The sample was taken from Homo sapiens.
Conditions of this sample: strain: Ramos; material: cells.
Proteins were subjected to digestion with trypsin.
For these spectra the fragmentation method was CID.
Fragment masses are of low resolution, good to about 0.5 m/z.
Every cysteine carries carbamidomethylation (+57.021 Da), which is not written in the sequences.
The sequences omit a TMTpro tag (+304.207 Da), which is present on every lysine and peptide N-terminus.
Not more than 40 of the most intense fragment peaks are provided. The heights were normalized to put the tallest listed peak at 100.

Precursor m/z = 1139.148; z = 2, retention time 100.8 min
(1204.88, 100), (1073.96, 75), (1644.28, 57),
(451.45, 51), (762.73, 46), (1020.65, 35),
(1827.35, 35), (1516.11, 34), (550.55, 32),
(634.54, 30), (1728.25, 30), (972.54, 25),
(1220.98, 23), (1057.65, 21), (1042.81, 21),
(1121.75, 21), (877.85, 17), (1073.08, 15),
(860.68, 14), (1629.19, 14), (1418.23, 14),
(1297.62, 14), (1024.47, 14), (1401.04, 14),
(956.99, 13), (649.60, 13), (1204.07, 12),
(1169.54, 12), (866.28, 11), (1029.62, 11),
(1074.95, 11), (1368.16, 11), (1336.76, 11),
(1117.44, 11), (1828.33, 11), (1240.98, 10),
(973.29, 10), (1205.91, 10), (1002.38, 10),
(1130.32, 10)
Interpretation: NNTPECLAPVDLVVK
Conf.: very high, 99%
Could also be: none close
Formula: C88[13C]14H171N21[15N]4O30S
Calculated mass: 2276.2695 Da
Explained intensity: 72%
Bonds covered: 9 of 14
Source protein: Abasic site processing protein HMCES (HMCES, Q96FZ2)
Position in protein: 261-275
Organism: Homo sapiens
Neutral mass: 2276.281 Da
Order taken from the database: N1-T3, P4-E5, L7-A8, P9-V10
Explained peaks:
(1204.88, 100) (b8+), (1073.96, 75) (y7+), (1644.28, 57) (y12+),
(451.45, 51) (y1+), (762.73, 46) (y4+), (1020.65, 35) (b6+),
(1827.35, 35) (b14+), (1516.11, 34) (b11+), (550.55, 32) (y2+),
(634.54, 30) (b3+), (1728.25, 30) (b13+), (972.54, 25) (unknown),
(1220.98, 23) (unknown), (1057.65, 21) (unknown), (1042.81, 21) (unknown),
(1121.75, 21) (unknown), (877.85, 17) (y5+), (1073.08, 15) (unknown),
(860.68, 14) (b5+), (1629.19, 14) (b12+), (1418.23, 14) (y10+),
(1297.62, 14) (unknown), (1024.47, 14) (unknown), (1401.04, 14) (b10+),
(956.99, 13) (unknown), (649.60, 13) (y3+), (1204.07, 12) (unknown),
(1169.54, 12) (unknown), (866.28, 11) (unknown), (1029.62, 11) (unknown),
(1074.95, 11) (y7+ isotope), (1368.16, 11) (unknown), (1336.76, 11) (unknown),
(1117.44, 11) (unknown), (1828.33, 11) (b14+ isotope), (1240.98, 10) (y9-NH3+),
(973.29, 10) (unknown), (1205.91, 10) (b8+ isotope), (1002.38, 10) (unknown),
(1130.32, 10) (prec-H2O++)